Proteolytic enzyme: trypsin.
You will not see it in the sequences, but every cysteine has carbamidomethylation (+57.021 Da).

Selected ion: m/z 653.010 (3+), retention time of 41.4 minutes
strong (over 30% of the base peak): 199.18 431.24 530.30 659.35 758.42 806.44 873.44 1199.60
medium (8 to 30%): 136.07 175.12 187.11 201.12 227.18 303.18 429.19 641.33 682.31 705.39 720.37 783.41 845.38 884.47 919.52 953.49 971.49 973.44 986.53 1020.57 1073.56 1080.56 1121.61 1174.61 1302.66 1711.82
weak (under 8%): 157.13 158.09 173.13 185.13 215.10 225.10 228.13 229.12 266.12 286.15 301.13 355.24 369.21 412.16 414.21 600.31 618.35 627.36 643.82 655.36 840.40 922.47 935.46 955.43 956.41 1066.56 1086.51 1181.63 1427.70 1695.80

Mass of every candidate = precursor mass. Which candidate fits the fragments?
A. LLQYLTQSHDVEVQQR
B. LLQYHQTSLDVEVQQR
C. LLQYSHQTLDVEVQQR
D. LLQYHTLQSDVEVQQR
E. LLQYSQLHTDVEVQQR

Which one? B, LLQYHQTSLDVEVQQR. How many b and y ions match? 14 for A, 21 for B, 16 for C, 16 for D and 14 for E.

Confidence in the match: 0.99
Identified fragments: y1 175.12; y2 303.18; y3 431.24; y4 530.30; y5 659.35; y6 758.42; y7 873.44; y8 986.53; y9 1073.56; y10 1174.61; y11 1302.66; y12++ 720.37; y15++ 922.47; b2 227.18; b3 355.24; b5 655.36; b6 783.41; b7 884.47; b8 971.49; b10 1199.60; b10++ 600.31; y1-NH3 158.09; y2-NH3 286.15; y3-NH3 414.21; b8-H2O 953.49; b9-H2O 1066.56; a2 199.18; a5 627.36; int. SL-CO 173.13; int. DV-CO 187.11; int. SL 201.12; int. DV 215.10; int. VQ 228.13; int. LD 229.12; int. HQ 266.12; int. YH 301.13; int. QYH 429.19; Y immonium 136.07
Likely also present: LATTLTSTASALR [z=2] - b2 185.13; y6 618.35; y7 705.39; y8 806.44; y9 919.52; y10 1020.57; y11 1121.61